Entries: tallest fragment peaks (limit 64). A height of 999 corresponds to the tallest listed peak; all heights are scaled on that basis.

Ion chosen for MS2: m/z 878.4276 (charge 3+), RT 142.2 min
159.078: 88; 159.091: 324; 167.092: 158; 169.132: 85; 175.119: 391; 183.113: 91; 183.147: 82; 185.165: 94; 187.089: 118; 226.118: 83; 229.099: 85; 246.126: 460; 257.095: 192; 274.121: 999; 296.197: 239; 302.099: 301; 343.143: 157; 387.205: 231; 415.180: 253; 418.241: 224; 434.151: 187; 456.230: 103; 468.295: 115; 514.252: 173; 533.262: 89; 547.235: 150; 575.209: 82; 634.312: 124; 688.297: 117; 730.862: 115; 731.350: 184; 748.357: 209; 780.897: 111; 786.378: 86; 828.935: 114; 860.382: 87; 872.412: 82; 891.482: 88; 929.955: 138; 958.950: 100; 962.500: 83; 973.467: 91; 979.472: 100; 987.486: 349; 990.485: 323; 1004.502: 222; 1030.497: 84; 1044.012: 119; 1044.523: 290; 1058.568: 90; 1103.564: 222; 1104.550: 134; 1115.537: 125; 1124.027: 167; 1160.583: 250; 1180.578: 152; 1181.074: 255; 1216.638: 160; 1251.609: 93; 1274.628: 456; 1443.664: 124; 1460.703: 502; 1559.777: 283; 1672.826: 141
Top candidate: IC[Carbamidomethyl]LC[Carbamidomethyl]LDE[Carbamidomethyl]IVWNGLLENTDKDR
Posterior probability: 0.65
Other possibilities: IC[Carbamidomethyl]LC[Carbamidomethyl]LD[Carbamidomethyl]EIVWNGLLENTDKDR (0.05)
Observed mass: 2632.261 Da
Assigned peaks, taking the likeliest candidate:
| m/z | ion |
|---|---|
| 159.091 | imm W |
| 175.119 | y1 |
| 246.126 | a2 |
| 274.121 | b2 |
| 302.099 | int. DE[Carbamidomethyl] |
| 387.205 | b3 |
| 415.180 | int. LDE[Carbamidomethyl] |
| 418.241 | y3 |
| 434.151 | int. C[Carbamidomethyl]LC[Carbamidomethyl] |
| 514.252 | int. DE[Carbamidomethyl]IV |
| 533.262 | y4 |
| 547.235 | b4 |
| 575.209 | int. C[Carbamidomethyl]LDE[Carbamidomethyl] |
| 634.312 | y5 |
| 730.862 | y12++ |
| 748.357 | y6 |
| 860.382 | y7-NH3 |
| 872.412 | parent-H2O+++ |
| 929.955 | y15++ |
| 973.467 | y8-NH3 |
| 987.486 | y16++ |
| 990.485 | y8 |
| 1044.012 | y17++ |
| 1044.523 | y17++ 13C |
| 1103.564 | y9 |
| 1115.537 | y18-NH3++ |
| 1124.027 | y18++ |
| 1160.583 | y10 |
| 1180.578 | y19++ |
| 1181.074 | y19++ 13C |
| 1274.628 | y11 |
| 1443.664 | y12-NH3 |
| 1460.703 | y12 |
| 1559.777 | y13 |

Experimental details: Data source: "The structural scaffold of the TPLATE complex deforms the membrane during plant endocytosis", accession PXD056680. Sample: Arabidopsis thaliana. Purified TPLATE complex crosslinked with DSSO in solution, reduced, alkylated, Trypsin/LysC digested; nanoLC on 50 cm μPAC C18 column, Orbitrap Fusion Lumos data-dependent acquisition with stepped HCD. Digestion of the proteins employed trypsin.